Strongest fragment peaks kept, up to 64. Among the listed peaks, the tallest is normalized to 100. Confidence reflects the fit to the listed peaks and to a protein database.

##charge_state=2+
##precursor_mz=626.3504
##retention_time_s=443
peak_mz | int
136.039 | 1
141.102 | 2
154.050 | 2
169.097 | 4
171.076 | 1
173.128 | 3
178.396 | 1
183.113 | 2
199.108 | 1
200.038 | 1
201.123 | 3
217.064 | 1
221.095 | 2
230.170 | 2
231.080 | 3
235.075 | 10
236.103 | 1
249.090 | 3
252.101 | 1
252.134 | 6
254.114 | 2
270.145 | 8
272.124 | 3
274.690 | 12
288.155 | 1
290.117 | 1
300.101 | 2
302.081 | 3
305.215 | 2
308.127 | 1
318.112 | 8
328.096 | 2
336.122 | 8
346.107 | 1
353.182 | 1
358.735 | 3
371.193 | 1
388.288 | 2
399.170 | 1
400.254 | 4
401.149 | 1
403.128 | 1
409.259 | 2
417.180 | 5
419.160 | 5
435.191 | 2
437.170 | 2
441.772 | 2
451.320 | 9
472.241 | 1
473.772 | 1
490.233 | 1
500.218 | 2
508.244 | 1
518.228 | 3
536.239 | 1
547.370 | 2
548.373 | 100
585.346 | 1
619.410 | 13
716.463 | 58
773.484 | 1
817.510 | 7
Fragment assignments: internal PA-CO = 141.102; internal PA = 169.097; a2 = 173.128; b2-H2O = 183.113; internal TP = 199.108; b2 = 201.123; internal SM[Oxidation]-H2O = 217.064; internal M[Oxidation]T-CO = 221.095; internal M[Oxidation]T-H2O = 231.080; internal SM[Oxidation] = 235.075; internal M[Oxidation]T = 249.090; b3-H2O = 270.145; b3 = 288.155; intact tag = 305.215; internal TSM[Oxidation]-H2O = 318.112; internal TSM[Oxidation] = 336.122; y4^2+ = 358.735; b4-CH4SO = 371.193; y5-H2O^2+ = 400.254; y5^2+ = 409.259; b4-H2O = 417.180; b4 = 435.191; internal TSM[Oxidation]T = 437.170; y1 = 451.320; b5-CH4SO = 472.241; y6-H2O^2+ = 473.772; a5 = 508.244; b5-H2O = 518.228; b5 = 536.239; y2 = 548.373; y3 = 619.410; y4 = 716.463; y5 = 817.510
Top candidate: VTSM[Oxidation]TPAPK[TMTpro] - firm
Mass error: -0.2 ppm; Matched intensity: 81%; Bonds covered: 7 of 8; From protein: Large ribosomal subunit protein eL36A (RPL36A, P05745); Protein's organism: Saccharomyces cerevisiae

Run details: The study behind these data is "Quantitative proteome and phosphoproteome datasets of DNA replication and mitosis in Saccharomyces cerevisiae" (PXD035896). The origin of the sample is Saccharomyces cerevisiae. Cells harvested by centrifugation, rinsed with 20% TCA, digested, TMT-labelled and multiplexed; proteome and phosphopeptide-enriched fractions analysed on Orbitrap Fusion Lumos and Orbitrap Eclipse. Experimental condition: strain: W303; material: cells; genotype: wild type; medium: YEPD (yeast extract, peptone, glucose); method: TMT isobaric labelling. Peptides were generated by digestion with trypsin. Fragmentation used: HCD.